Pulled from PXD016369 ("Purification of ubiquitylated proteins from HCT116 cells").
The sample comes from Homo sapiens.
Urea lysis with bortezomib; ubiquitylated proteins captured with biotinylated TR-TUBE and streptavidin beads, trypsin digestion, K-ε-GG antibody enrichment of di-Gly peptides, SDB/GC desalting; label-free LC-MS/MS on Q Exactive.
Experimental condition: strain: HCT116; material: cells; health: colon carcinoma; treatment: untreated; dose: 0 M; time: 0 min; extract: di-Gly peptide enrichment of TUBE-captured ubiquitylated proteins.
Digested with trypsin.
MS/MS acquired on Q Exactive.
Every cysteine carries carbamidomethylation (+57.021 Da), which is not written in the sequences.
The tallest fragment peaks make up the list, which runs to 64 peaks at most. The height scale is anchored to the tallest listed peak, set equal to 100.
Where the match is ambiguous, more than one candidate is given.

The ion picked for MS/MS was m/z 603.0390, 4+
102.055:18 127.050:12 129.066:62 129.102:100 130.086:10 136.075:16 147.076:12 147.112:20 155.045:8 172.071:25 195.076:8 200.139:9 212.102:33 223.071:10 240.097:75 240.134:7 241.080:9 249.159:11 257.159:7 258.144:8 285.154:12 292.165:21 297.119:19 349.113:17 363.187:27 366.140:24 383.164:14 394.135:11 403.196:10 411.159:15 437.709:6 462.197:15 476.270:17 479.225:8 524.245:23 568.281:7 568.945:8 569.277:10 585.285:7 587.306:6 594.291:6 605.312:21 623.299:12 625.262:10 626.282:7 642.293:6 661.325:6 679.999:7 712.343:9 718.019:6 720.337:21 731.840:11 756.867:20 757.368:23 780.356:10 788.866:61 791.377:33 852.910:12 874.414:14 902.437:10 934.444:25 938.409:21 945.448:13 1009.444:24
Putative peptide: EQGNIYK(+114.04)PNNKAM(+15.99)ADELSEK - likely, 80% or EQGNIYKPNNK(+114.04)AM(+15.99)ADELSEK - unlikely, 20%
These differ only in where the modification sits.
Protein match: Caveolin-1 (CAV1, Q03135)
Organism: Homo sapiens
Matched peaks, taking the likeliest candidate: 129.102 is y1-H2O; 240.097 is b2-H2O; 791.377 is y7; 212.102 is int. PN; 363.187 is y3; 172.071 is int. GN; 934.444 is y15²⁺; 1009.444 is y9; 524.245 is b5-H2O; 605.312 is y5; 720.337 is y6; 938.409 is y8; 147.112 is y1; 297.119 is b3-H2O; 102.055 is a1; 476.270 is y4; 136.075 is Y immonium; 411.159 is b4-H2O; 874.414 is y8-CH4SO; 945.448 is y9-CH4SO; 852.910 is y14²⁺; 623.299 is y15³⁺; 285.154 is int. GNI; 731.840 is y13²⁺; 569.277 is y10²⁺; 130.086 is y1-NH3; 200.139 is int. KA; 241.080 is b2-NH3; 568.945 is y14³⁺; 258.144 is y2-H2O; 568.281 is int. K(+114.04)PNN; 718.019 is y18³⁺; 587.306 is y5-H2O